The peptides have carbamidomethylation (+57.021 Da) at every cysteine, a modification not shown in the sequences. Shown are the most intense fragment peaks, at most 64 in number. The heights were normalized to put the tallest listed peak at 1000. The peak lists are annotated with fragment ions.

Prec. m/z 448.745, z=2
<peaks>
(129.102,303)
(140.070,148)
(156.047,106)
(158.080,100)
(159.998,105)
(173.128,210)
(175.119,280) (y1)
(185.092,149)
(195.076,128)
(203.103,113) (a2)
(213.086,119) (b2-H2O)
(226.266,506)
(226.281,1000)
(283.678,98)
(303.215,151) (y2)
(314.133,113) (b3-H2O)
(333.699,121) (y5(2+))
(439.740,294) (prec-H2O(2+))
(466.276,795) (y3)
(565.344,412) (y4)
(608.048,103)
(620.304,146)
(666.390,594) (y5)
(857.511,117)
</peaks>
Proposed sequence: ETTVYKR
Chance of being right: 99%
Modified residues: none | Calculated mass: 895.4763 Da | Matched intensity: 48% | Bond coverage: 5 of 6 | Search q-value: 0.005 | Protein match: Peptidase M24 domain-containing protein (CHLRE_13g604650v5, A8JAW4) | Observed mass: 895.475 Da | Order taken from the database: E1-T2

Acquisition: Organisms in this study: Synechocystis sp. PCC 6803 and Chlamydomonas reinhardtii. Experimental condition: extract: co-immunoprecipitation eluate, in-gel trypsin digest. The peptides result from digestion with trypsin. The technique used to fragment the peptides was HCD.